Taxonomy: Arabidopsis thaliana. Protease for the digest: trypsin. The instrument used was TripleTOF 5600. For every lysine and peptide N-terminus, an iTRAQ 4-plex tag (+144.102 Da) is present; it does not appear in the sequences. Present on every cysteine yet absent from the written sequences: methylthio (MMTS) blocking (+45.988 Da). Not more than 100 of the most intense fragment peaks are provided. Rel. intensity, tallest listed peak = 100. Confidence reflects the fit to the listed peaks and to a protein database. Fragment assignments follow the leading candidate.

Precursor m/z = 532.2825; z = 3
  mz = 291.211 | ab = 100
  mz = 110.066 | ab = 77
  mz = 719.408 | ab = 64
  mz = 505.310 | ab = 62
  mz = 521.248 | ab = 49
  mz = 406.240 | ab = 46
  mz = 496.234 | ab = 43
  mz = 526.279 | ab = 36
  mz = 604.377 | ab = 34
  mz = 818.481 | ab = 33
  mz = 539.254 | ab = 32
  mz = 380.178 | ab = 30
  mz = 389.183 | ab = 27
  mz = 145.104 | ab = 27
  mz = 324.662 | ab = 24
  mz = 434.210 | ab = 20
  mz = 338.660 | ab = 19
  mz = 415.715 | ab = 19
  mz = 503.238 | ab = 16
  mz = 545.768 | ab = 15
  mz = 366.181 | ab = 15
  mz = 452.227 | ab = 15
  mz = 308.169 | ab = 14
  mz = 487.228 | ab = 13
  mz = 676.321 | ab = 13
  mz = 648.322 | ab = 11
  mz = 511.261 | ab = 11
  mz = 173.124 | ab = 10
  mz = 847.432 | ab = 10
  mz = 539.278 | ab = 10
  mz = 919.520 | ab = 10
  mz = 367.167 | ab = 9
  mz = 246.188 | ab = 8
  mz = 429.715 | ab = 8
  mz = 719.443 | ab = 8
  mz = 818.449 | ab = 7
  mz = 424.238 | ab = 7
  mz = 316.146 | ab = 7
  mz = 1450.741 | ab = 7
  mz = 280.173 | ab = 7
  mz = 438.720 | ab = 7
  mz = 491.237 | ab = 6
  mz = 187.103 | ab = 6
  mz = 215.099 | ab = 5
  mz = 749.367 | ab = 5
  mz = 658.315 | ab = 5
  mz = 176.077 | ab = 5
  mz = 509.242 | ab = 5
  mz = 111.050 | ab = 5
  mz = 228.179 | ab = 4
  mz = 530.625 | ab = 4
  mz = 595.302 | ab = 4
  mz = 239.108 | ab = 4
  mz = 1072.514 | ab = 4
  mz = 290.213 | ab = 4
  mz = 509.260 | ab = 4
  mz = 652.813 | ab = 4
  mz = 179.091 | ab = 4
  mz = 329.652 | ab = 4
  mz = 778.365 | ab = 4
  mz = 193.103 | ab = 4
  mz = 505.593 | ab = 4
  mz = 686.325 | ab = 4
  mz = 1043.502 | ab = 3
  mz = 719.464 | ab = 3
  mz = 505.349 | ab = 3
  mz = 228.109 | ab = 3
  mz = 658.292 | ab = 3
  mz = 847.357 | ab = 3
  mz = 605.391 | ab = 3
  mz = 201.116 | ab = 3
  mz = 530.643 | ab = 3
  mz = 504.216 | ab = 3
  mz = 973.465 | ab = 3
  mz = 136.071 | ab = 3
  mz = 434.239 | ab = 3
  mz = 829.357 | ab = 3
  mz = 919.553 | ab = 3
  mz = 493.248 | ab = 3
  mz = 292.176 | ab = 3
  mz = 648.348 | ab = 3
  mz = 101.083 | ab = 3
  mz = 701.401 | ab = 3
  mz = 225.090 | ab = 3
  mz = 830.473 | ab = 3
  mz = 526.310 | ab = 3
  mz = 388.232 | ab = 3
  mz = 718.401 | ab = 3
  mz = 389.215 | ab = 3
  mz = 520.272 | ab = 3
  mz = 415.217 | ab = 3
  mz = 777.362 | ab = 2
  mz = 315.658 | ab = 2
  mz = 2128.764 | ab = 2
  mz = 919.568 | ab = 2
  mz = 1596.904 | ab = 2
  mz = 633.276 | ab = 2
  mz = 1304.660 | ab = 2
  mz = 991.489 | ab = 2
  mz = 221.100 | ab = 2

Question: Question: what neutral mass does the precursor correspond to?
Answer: That works out to 1593.826 Da: (m/z − 1.00728) × 3.

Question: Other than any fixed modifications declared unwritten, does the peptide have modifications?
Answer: Modifications to report: none.

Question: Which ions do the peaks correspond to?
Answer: y1 +K 291.21, y2 +D 406.24, y3 +V 505.31, y4 +V 604.38, y5 +D 719.41, y6 +V 818.48, y7 +T 919.52, b1 +Y 308.17, b3 +GS 452.23, b4 +S 539.25, b5 +H 676.32, b5++ 338.66, b6 +T 777.36, b6++ 389.18, b7++ +V 438.72, b8++ +D 496.23, b9++ +V 545.77, b10++ +V 595.30, b11++ +D 652.81, y2-H2O 388.23, y2-NH3 389.22, y5-H2O 701.40, y8-NH3++ 520.27, b3-H2O 434.21, b4-H2O 521.25, b5-H2O 658.32, b5-H2O++ 329.65, b6-H2O++ 380.18, b7-H2O++ 429.72, b8-H2O 973.47, b8-H2O++ 487.23, b9-H2O 1072.51, a1 280.17, a3 424.24, a4 511.26, a5 648.32, a6 749.37, p-H2O+++ 526.28, internal TVDV 415.22

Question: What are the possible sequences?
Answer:
  YGSSHTVDVVDK 0.99